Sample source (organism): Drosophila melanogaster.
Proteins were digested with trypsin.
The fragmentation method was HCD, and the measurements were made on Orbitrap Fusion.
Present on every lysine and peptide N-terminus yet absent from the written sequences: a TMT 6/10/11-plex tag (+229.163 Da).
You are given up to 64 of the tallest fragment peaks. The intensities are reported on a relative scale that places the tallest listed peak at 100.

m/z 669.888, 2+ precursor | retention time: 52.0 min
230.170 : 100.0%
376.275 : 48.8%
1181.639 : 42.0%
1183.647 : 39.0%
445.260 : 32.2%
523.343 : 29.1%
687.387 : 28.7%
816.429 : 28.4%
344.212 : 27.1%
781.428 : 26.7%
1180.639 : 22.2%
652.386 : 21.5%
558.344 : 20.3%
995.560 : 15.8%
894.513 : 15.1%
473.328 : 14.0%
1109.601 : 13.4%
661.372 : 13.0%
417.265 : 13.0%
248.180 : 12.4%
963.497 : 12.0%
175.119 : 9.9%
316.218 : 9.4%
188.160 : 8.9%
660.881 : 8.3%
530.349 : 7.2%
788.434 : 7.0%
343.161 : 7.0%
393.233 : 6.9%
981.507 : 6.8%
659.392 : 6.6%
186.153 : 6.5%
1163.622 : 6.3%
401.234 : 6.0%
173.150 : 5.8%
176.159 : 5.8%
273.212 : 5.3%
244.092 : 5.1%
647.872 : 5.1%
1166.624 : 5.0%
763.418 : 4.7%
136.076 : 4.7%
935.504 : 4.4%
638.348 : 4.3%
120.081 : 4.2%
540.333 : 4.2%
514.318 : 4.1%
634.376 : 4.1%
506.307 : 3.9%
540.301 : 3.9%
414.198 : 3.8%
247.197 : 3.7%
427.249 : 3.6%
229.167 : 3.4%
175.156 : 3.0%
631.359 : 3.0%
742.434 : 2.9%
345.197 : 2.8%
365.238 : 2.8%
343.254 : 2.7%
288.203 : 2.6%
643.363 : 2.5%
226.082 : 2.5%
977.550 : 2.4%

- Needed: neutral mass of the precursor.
  A neutral mass of 1337.761 Da follows from (m/z − 1.00728) × 2.

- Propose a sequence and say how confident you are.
  NTIEEFK (confidence 99%)

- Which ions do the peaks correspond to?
  imm. F = 120.081; intact tag = 230.170; a1 = 316.218; b1 = 344.212; y1 = 376.275; a2 = 417.265; b2-H2O = 427.249; b2 = 445.260; y2 = 523.343; a3 = 530.349; b3-H2O = 540.333; b3 = 558.344; y3-H2O = 634.376; y3 = 652.386; a4 = 659.392; precursor-H2O²⁺ = 660.881; precursor-NH3²⁺ = 661.372; b4 = 687.387; y4-H2O = 763.418; y4 = 781.428; a5 = 788.434; b5 = 816.429; y5 = 894.513; a6 = 935.504; b6 = 963.497; y6-H2O = 977.550; y6 = 995.560

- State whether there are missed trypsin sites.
  Zero.

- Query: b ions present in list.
  b1, b2, b3, b4, b5 and b6.

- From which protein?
  Ubiquitin-like modifier-activating enzyme ATG7 (Atg7, Q7JY94), residues 85 to 91.